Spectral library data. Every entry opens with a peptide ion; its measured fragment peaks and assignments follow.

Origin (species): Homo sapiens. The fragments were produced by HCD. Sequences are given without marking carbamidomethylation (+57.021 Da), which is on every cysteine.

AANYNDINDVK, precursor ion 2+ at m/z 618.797
• 102.055;2
• 115.087;71 a2
• 129.102;15 y1-H2O
• 130.086;13 y1-NH3
• 136.062;6
• 136.076;25 Y immonium
• 137.116;4
• 141.066;6
• 143.082;66 b2
• 147.113;38 y1
• 155.127;2
• 186.087;20 internal AN
• 195.077;5
• 212.103;6
• 230.077;6 internal ND
• 233.092;5
• 246.181;36 y2
• 250.118;52 internal NY-CO
• 257.124;69 b3
• 261.088;4
• 278.113;20 internal NY
• 302.080;6
• 304.129;5
• 318.190;4
• 329.145;5 internal NDV
• 343.161;7 internal NDI
• 361.208;16 y3
• 375.165;9
• 377.145;3
• 392.193;18 a4
• 420.187;7 b4
• 458.190;2 internal DIND
• 458.224;5 y4-NH3
• 467.348;6
• 472.184;8
• 475.251;34 y4
• 490.738;7 y8^2
• 507.183;6 internal NYND
• 520.297;2
• 530.733;5
• 538.321;5
• 539.244;10 y9-NH3^2
• 547.759;9 y9^2
• 566.250;2
• 569.303;5
• 572.230;6
• 588.335;28 y5
• 600.291;6
• 610.284;9 precursor-NH3^2
• 632.231;3 b6-NH3
• 703.362;50 y6
• 735.295;5
• 800.378;9 y7-NH3
• 817.405;100 y7
• 963.444;2 y8-NH3
• 980.468;69 y8
• 990.453;16
• 991.443;7
• 1060.455;2
• 1077.485;16 y9-NH3
• 1094.512;36 y9
• 1105.473;5
• 1148.514;5 y10-NH3
• 1176.516;11
Confidence: 99%

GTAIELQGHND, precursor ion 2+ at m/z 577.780
• 110.072;18 H immonium
• 113.071;8
• 131.082;13 a2
• 136.076;7
• 141.066;31 b2-H2O
• 157.133;36 internal AI-CO
• 159.076;15 b2
• 167.081;17
• 184.108;6
• 185.128;15 internal AI
• 195.088;21 internal GH
• 212.103;100 b3-H2O
• 215.139;10 internal IE-CO
• 230.113;34 b3
• 236.139;9
• 243.134;14 internal IE
• 248.088;6 y2
• 249.159;6
• 252.110;6 internal HN
• 285.009;7
• 297.191;8
• 309.131;7 internal GHN
• 314.134;8
• 314.171;10 internal AIE
• 315.202;22 a4
• 323.144;7 internal QGH
• 325.186;5 b4-H2O
• 341.145;10
• 343.198;10 b4
• 355.069;22
• 359.156;7
• 368.120;5 y3-NH3
• 385.145;33 y3
• 393.180;5
• 407.131;9
• 408.234;5
• 425.140;11 y4-NH3
• 436.226;9
• 442.167;59 y4
• 444.245;8 a5
• 454.229;12
• 472.240;7 b5
• 519.268;5
• 536.175;10
• 537.277;8
• 547.262;7
• 550.274;7
• 552.216;13 y5-H2O
• 553.200;29 y5-NH3
• 565.270;12
• 570.226;27 y5
• 648.272;6
• 661.302;5
• 666.285;11 y6-NH3
• 679.313;11
• 683.310;61 y6
• 777.314;11
• 794.342;31 y7-H2O
• 795.334;26
• 812.352;81 y7
• 876.409;7
• 908.416;6 y8-NH3
• 925.436;30 y8
• 996.475;18 y9
Confidence: 90%